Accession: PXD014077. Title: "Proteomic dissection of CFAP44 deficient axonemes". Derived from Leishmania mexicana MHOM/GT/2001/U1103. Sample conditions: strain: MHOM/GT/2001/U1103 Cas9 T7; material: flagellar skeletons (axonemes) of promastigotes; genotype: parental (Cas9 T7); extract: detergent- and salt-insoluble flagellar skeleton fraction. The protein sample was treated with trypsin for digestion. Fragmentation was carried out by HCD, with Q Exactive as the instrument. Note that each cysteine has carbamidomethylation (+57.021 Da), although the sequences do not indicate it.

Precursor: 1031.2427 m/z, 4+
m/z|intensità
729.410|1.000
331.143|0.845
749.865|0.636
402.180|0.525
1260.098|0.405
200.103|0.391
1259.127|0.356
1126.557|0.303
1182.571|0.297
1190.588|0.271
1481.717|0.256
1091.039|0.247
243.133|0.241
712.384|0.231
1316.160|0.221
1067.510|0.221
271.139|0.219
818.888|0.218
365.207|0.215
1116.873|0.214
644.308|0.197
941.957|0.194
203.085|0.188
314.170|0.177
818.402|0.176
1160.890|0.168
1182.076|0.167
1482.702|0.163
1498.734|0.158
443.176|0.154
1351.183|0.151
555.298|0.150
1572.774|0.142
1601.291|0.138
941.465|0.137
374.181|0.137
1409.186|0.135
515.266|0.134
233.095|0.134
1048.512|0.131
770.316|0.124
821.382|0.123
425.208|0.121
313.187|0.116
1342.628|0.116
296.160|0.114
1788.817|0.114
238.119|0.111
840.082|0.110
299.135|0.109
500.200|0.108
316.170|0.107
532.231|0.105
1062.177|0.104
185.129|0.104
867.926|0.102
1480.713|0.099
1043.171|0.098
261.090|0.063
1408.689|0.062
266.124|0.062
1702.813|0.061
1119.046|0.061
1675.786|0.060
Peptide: MAQALEMFGPTEDALHQAGIEFVHPAEEVEDGNLNRR 0.99
Chemical formula: C177H273N51O59S2
Mass error: +1.1 ppm
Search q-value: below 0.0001
Measured neutral mass: 4120.942 Da
Residues whose order the peaks leave open: M1-A2, M7-F8, P10-E12, A14-L15, G19-E21, P25-D31, G32-R37
Identified fragments: 185.129 int(AL) | 200.103 int(AQ) | 203.085 b2 | 233.095 int(EM-CO) | 243.133 int(LE) | 261.090 int(EM) | 266.124 int(HQ) | 271.139 int(AQA) | 296.160 int(ALE-H2O) | 313.187 int(QAL) | 314.170 int(ALE) | 331.143 b3 | 365.207 y6²⁺ | 402.180 b4 | 443.176 int(PTED) | 515.266 b5 | 644.308 b6 | 712.384 y6-NH3 | 729.410 y6 | 749.865 y13²⁺ | 818.402 y14²⁺ | 867.926 y15²⁺ | 941.465 y16²⁺ | 1048.512 y28³⁺ | 1067.510 y29³⁺ | 1091.039 y19²⁺ | 1126.557 y20²⁺ | 1182.076 y21-NH3²⁺ | 1182.571 y21-NH3²⁺ isotope | 1190.588 y21²⁺ | 1259.127 y22²⁺ | 1351.183 y24²⁺ | 1408.689 y25²⁺ | 1409.186 y25²⁺ isotope | 1480.713 y13-H2O | 1498.734 y13